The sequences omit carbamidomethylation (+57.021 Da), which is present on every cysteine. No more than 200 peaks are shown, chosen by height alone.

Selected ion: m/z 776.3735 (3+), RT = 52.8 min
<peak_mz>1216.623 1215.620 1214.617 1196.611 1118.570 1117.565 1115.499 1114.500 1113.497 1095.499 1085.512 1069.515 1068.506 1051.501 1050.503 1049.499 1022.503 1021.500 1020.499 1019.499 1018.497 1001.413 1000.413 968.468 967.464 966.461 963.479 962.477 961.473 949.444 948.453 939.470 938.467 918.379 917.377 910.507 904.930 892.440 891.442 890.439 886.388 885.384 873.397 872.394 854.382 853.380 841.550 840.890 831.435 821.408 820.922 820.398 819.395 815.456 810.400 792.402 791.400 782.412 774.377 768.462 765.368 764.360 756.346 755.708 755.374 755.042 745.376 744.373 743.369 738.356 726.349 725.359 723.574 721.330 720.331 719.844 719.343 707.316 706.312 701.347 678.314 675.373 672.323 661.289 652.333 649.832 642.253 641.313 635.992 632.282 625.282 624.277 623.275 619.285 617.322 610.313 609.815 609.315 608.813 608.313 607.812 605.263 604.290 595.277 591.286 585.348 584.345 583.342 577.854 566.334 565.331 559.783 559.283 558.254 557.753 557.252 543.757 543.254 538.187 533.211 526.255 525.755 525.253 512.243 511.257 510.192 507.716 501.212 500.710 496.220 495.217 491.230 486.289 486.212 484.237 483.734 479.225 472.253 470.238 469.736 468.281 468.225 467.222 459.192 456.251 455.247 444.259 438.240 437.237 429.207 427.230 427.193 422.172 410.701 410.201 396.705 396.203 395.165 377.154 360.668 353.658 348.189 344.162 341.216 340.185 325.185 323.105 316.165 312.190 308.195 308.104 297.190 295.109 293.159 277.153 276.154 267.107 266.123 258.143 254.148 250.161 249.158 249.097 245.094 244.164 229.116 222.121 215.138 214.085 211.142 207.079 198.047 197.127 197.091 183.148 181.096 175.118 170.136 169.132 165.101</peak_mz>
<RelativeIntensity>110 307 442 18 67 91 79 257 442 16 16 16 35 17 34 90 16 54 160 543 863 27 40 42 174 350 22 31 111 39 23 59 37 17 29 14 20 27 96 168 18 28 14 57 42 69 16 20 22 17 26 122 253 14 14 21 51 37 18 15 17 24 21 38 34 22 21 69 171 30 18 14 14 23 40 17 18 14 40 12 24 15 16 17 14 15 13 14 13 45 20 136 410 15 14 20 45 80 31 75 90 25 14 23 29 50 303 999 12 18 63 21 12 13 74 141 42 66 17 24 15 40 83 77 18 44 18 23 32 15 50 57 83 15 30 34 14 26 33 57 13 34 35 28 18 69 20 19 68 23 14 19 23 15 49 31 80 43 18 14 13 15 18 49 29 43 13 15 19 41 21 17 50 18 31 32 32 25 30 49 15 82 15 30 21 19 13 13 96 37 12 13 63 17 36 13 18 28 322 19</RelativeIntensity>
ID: LDEHQPVFM[Oxidation]PVGAFCPPLEK, firm
Elemental formula: C106H159N25O30S2; Residues whose order the peaks leave open: L1-D2, E3-H4, P17-L18, E19-K20
Fragment annotation:
| m/z | ion |
|---|---|
| 276.154 | y2 |
| 486.289 | y4 |
| 583.342 | y5 |
| 743.369 | y6 |
| 890.439 | y7 |
| 961.473 | y8 |
| 1018.497 | y9 |
| 1117.565 | y10 |
| 559.283 | y10^2 |
| 1214.617 | y11 |
| 607.812 | y11^2 |
| 229.116 | b2 |
| 495.217 | b4 |
| 623.275 | b5 |
| 720.331 | b6 |
| 360.668 | b6^2 |
| 819.395 | b7 |
| 410.201 | b7^2 |
| 966.461 | b8 |
| 483.734 | b8^2 |
| 1113.497 | b9 |
| 557.252 | b9^2 |
| 719.343 | b13^2 |
| 258.143 | y2-H2O |
| 468.281 | y4-H2O |
| 565.331 | y5-H2O |
| 725.359 | y6-H2O |
| 726.349 | y6-NH3 |
| 1196.611 | y11-H2O |
| 672.323 | y12-H2O^2 |
| 605.263 | b5-H2O |
| 948.453 | b8-H2O |
| 949.444 | b8-NH3 |
| 1049.499 | b9-CH4SO |
| 467.222 | a4 |
| 595.277 | a5 |
| 791.400 | a7 |
| 938.467 | a8 |
| 755.042 | parent-CH4SO^3 |
| 169.132 | internal PV-CO |
| 183.148 | internal PL-CO |
| 197.127 | internal PV |
| 211.142 | internal PL |
| 245.094 | internal M[Oxidation]P |
| 249.097 | internal EH-H2O |
| 254.148 | internal PVG |
| 266.123 | internal HQ |
| 267.107 | internal EH |
| 295.109 | internal FM[Oxidation] |
| 308.104 | internal FC |
| 308.195 | internal PPL |
| 325.185 | internal QPV |
| 340.185 | internal PLE |
| 344.162 | internal M[Oxidation]PV |
| 377.154 | internal EHQ-H2O |
| 395.165 | internal EHQ |
| 437.237 | internal PPLE |
| 468.225 | internal CPPL |
| 472.253 | internal QPVF |
| 491.230 | internal PVFM[Oxidation] |
| 510.192 | internal DEHQ |
| 632.282 | internal PVGAFC |
| 170.136 | internal PV-CO iso1 |
| 410.701 | b7^2 iso1 |
| 438.240 | internal PPLE iso1 |
| 484.237 | b8^2 iso1 |
| 496.220 | b4 iso1 |
| 557.753 | b9^2 iso1 |
| 558.254 | b9^2 iso2 |
| 566.334 | y5-H2O iso1 |
| 584.345 | y5 iso1 |
| 585.348 | y5 iso2 |
| 608.313 | y11^2 iso1 |
| 608.813 | y11^2 iso2 |
| 624.277 | b5 iso1 |
| 625.282 | b5 iso2 |
| 719.844 | b13^2 iso1 |
| 721.330 | b6 iso1 |
| 744.373 | y6 iso1 |
| 745.376 | y6 iso2 |
| 755.374 | parent-CH4SO^3 iso1 |
| 755.708 | parent-CH4SO^3 iso2 |
| 792.402 | a7 iso1 |
| 820.398 | b7 iso1 |
| 821.408 | b7 iso2 |
| 891.442 | y7 iso1 |
| 892.440 | y7 iso2 |
| 962.477 | y8 iso1 |
| 963.479 | y8 iso2 |
| 967.464 | b8 iso1 |
| 968.468 | b8 iso2 |
| 1019.499 | y9 iso1 |
| 1020.499 | y9 iso2 |
| 1021.500 | y9 iso3 |
| 1050.503 | b9-CH4SO iso1 |
| 1051.501 | b9-CH4SO iso2 |
| 1114.500 | b9 iso1 |
| 1115.499 | b9 iso2 |
| 1118.570 | y10 iso1 |
| 1215.620 | y11 iso1 |
| 1216.623 | y11 iso2 |

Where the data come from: The proteins had been digested by trypsin. Setup: Orbitrap Fusion Lumos, HCD.